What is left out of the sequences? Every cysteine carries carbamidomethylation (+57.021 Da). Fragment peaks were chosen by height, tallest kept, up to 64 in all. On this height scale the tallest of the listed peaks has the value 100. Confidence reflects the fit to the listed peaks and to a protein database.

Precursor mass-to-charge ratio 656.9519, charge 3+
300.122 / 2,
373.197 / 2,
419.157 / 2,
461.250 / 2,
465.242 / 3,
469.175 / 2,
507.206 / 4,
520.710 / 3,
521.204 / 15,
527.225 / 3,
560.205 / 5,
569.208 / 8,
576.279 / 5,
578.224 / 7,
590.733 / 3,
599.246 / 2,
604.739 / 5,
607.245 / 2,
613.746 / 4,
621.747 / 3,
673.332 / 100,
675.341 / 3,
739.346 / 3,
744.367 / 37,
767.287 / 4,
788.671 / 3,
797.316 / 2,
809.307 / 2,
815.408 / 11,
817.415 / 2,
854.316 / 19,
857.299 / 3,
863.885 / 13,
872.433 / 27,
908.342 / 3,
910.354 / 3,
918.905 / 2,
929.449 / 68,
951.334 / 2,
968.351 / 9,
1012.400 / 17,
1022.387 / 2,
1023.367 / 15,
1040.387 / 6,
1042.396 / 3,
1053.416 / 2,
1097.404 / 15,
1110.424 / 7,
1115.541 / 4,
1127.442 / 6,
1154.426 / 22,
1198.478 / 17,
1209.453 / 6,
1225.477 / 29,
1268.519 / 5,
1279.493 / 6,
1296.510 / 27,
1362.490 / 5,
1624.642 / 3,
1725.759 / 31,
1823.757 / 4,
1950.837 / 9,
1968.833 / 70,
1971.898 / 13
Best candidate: NEPHECSWGGAAPDWQK (99%)
Modified residues: only the fixed ones
Chemical formula: C85H117N25O28S
Calculated mass: 1967.8221 Da
Share of listed intensity explained: 74%
Backbone bonds with an ion: 11 of 16
Stretches of unproven order: N1-E2, P3-E5, W15-K17
Fragment annotation:
y5 673.33
parent 1968.83
y9 929.45
y6 744.37
y15 1725.76
b11 1225.48
b12 1296.51
y8 872.43
b10 1154.43
b7 854.32
a8 1012.40
b8-NH3 1023.37
b9 1097.40
y7 815.41
b10-NH3^2 569.21
b8 1040.39
b12-NH3 1279.49
a12 1268.52
y4 576.28
b6 767.29
y10 1115.54
int(PDWQ) 527.23
b5 607.25
b8-H2O 1022.39
y16-H2O^2 918.91
y3 461.25

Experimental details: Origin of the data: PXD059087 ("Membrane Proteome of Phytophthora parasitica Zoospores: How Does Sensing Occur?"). Organism: Phytophthora nicotianae. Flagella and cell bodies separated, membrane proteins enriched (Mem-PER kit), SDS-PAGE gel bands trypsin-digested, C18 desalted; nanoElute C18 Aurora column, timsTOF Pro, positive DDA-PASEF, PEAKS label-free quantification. The sample: material: zoospore flagella membrane fraction; time: zoospore stage; medium: V8 liquid medium, then 2% water agar for 7 days, zoospores released in water; extract: membrane-enriched (Mem-PER), SDS-PAGE gel band in-gel tryptic digest. enzyme=trypsin. Instrument for these spectra: timsTOF Pro.